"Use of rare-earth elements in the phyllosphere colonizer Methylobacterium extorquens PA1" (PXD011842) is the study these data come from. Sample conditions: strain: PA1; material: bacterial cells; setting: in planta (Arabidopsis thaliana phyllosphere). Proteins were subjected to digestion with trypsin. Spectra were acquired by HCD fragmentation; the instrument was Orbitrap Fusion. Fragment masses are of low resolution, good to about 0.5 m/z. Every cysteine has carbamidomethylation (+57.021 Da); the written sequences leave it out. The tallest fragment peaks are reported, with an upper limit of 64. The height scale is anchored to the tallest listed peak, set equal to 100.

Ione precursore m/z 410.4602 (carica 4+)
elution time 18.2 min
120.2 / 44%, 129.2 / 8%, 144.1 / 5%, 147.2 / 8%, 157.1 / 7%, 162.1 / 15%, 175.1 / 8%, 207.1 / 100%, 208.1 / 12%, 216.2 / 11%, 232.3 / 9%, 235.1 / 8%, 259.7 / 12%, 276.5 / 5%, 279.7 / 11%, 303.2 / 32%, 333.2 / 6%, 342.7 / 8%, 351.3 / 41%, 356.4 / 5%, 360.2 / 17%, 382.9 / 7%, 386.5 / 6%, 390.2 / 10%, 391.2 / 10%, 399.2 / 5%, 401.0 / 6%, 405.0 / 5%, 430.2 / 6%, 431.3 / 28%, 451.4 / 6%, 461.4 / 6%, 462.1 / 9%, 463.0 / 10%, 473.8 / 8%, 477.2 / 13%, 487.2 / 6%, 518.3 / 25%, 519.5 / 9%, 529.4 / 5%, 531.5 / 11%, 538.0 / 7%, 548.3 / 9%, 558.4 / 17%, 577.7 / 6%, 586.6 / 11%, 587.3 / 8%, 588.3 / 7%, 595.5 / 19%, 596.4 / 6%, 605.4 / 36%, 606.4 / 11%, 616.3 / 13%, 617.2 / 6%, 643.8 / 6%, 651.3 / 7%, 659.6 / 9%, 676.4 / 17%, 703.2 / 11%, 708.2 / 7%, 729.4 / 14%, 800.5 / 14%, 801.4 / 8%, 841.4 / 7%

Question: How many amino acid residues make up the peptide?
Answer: It contains 15 residues.

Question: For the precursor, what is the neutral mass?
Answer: 1637.812 Da, found by subtracting 1.00728 from the m/z and multiplying the difference by 4.

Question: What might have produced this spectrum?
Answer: SFSQDRELASSAGRK (confident)

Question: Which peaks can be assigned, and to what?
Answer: 147.2 [y1], 303.2 [y2], 360.2 [y3], 431.3 [y4], 216.2 [y4²⁺], 518.3 [y5], 259.7 [y5²⁺], 605.4 [y6], 676.4 [y7], 538.0 [y10²⁺], 595.5 [y11²⁺], 659.6 [y12²⁺], 703.2 [y13²⁺], 235.1 [b2], 129.2 [y1-H2O], 587.3 [y6-H2O], 548.3 [b5-NH3], 207.1 [a2], 120.2 [immonium F], 519.5 [y5 M+1], 606.4 [y6 M+1]

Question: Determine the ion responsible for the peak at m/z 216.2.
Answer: m/z 216.2 is y4²⁺: the last 4 residues (AGRK), charge 2+.